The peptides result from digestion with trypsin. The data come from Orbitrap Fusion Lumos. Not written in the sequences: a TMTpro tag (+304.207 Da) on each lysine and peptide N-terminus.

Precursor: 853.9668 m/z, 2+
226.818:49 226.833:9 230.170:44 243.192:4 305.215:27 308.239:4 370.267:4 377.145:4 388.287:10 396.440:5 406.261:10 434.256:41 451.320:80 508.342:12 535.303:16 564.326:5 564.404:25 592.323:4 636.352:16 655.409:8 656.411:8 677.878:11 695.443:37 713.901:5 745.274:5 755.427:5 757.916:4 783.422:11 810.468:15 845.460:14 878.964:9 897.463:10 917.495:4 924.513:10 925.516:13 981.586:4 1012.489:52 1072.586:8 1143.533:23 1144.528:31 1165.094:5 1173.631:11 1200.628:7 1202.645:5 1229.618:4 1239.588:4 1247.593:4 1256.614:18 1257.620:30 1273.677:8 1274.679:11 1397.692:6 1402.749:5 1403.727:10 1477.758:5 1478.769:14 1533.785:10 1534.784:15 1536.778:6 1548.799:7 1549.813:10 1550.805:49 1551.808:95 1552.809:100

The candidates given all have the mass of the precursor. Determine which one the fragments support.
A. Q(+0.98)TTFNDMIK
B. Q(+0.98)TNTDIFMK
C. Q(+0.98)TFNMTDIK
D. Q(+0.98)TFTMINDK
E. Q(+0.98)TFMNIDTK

Answer: A

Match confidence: very high
Peaks accounted for: 305.22 (tag ion) | 377.15 (internal-FND) | 406.26 (a1) | 434.26 (b1) | 451.32 (y1) | 535.30 (b2) | 564.40 (y2) | 636.35 (b3) | 695.44 (y3) | 755.43 (a4) | 783.42 (b4) | 810.47 (y4) | 845.46 (precursor-NH3++) | 897.46 (b5) | 924.51 (y5) | 1012.49 (b6) | 1143.53 (b7) | 1144.53 (b7 13C) | 1239.59 (b8-NH3) | 1256.61 (b8) | 1273.68 (y8) | 1274.68 (y8 13C)